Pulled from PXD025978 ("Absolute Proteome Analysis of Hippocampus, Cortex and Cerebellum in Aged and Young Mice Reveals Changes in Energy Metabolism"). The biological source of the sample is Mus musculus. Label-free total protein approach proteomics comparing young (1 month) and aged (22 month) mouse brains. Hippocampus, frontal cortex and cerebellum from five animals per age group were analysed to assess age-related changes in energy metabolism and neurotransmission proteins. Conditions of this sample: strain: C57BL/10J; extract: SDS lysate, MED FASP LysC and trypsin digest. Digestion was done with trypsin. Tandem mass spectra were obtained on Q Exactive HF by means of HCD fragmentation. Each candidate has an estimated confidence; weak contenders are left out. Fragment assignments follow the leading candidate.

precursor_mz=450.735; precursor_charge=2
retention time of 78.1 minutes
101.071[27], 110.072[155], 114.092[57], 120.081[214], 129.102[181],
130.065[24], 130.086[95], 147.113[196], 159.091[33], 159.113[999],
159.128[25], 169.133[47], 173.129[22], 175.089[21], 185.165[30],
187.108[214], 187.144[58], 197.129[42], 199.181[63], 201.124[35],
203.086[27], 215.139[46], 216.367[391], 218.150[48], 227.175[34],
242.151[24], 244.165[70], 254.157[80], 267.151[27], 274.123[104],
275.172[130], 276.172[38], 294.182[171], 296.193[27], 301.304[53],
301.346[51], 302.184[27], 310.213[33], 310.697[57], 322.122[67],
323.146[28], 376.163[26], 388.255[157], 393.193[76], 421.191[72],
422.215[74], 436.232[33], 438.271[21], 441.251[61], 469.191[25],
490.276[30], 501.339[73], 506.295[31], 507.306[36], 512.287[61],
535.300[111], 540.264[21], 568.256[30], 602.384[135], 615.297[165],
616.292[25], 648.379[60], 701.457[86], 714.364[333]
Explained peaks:
mz,ion
147.113,y1 +K
294.182,y2 +F
441.251,y3 +F
512.287,y4 +A
615.297,y5 +C
714.364,y6 +V
187.108,b2 +SV
129.102,y1-H2O
130.086,y1-NH3
276.172,y2-H2O
159.113,a2
175.089,internal VC-CO
203.086,internal VC
274.123,internal VCA
322.122,internal CAF
421.191,internal VCAF
469.191,internal CAFF
120.081,imm F
Match: SVVCAFFK
Match probability: 0.99
PTMs: none
Backbone bonds with an ion: 6 of 7
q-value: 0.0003
Order not fixed by the main ion series: S1-V2